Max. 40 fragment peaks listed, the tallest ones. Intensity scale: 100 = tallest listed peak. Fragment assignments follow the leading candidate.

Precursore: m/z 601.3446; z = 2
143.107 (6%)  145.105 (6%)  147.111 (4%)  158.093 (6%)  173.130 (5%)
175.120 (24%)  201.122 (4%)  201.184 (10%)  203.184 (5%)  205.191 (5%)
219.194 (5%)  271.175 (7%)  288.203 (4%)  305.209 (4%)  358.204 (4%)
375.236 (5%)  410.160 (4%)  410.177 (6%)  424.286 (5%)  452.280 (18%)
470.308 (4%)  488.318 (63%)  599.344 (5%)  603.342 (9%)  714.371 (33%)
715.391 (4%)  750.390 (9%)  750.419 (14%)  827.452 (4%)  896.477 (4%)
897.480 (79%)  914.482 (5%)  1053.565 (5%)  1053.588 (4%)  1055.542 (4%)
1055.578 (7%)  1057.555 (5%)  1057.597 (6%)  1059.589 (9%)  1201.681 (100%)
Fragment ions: 175.12 -> y1 +R; 288.20 -> y2 +I; 375.24 -> y3 +S; 488.32 -> y4 +L; 603.34 -> y5 +D; 750.42 -> y6 +F; 452.28 -> b1 +(+304.21)-F; 599.34 -> b2 +F; 714.37 -> b3 +D; 827.45 -> b4 +L; 914.48 -> b5 +S; 158.09 -> y1-NH3; 271.18 -> y2-NH3; 358.20 -> y3-NH3; 470.31 -> y4-H2O; 896.48 -> b5-H2O; 424.29 -> a1; 1201.68 -> precursor; 201.12 -> internal LS; 305.21 -> cleaved tag
Top hit: (+304.21)-FFDLSIR
Est. probability: 99%
Not ruled out: none
PTMs: an iTRAQ 8-plex tag on the N-terminus; Monoisotopic mass: 1200.6810 Da; Intensity explained: 63%; Bonds covered: 6 of 6; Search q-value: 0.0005; From protein: Galectin (LGALS4, A0ABI8AAM0); Protein positions: 273-279; Taxon: Felis catus; Precursor neutral mass: 1200.675 Da; Stretches of unproven order: none

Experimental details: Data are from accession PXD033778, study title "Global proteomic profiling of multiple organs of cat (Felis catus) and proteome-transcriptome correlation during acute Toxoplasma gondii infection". The biological material was derived from Felis catus. Sample details: time: 7 days post-infection. For digestion, trypsin was used. MS used: TripleTOF 5600.